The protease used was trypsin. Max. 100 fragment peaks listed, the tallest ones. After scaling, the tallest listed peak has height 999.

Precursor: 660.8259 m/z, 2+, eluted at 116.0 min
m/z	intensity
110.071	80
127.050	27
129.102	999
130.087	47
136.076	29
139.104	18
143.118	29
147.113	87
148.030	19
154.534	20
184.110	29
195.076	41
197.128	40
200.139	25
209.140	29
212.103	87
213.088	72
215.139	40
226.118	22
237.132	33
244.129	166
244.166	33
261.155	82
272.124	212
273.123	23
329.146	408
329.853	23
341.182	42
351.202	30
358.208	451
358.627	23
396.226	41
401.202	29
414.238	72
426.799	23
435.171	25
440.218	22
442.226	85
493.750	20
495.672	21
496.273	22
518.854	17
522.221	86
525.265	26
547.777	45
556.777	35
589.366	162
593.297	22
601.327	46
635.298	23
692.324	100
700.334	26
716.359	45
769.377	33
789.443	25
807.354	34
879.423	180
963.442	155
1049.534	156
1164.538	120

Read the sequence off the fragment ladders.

Charge 2+ and m/z 660.8259 put the neutral mass of the precursor at 1319.637 Da.

Beginning at water plus a proton (19.018), read the y ions from the C-terminus:
y1 147.113: +128.095 = K
y2 261.155: +114.042 = N
y3 358.208: +97.053 = P
y5 601.327: +243.119 = perhaps D + K, or G + W, or R + S (order unknown)
y6 716.359: +115.032 = D
y7 879.423: +163.064 = Y
y9 1049.534: +170.111 = perhaps A + V, or G + L/I (order unknown)
MH+ minus the last y ion: 271.11 = perhaps D + R (order unknown)

The b series is read from the N-terminus and starts from a proton (1.007):
b2 272.124: +271.117 = perhaps D + R (order unknown)
b3 329.146: +57.022 = G
b4 442.226: +113.080 = L/I
b? 963.442: +521.216 = an unread stretch
Gap from the last b ion to MH+ - H2O: 339.19 = an unread stretch

Partial sequence: {271.117}GLYD{243.119}PNK. Each L may be isoleucine.

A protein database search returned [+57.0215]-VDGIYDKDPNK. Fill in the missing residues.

271.117 = [+57.0215]-VD (calculated 271.117)
243.119 = KD (calculated 243.122)
Whole peptide: calculated 1319.636 Da, measured 1319.637.

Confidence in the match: 90%
Annotation:
a1 129.102
y1-NH3 130.087
immonium Y 136.076
y1 147.113
internal PN-CO 184.110
internal PN 212.103
internal DP 213.088
a2 244.129
y2 261.155
b2 272.124
b3 329.146
y3-NH3 341.182
y3 358.208
y7(2+) 440.218
b4 442.226
internal YDKD 522.221
y9(2+) 525.265
y5 601.327
y6 716.359
y7 879.423
b8 963.442
y9 1049.534
y10 1164.538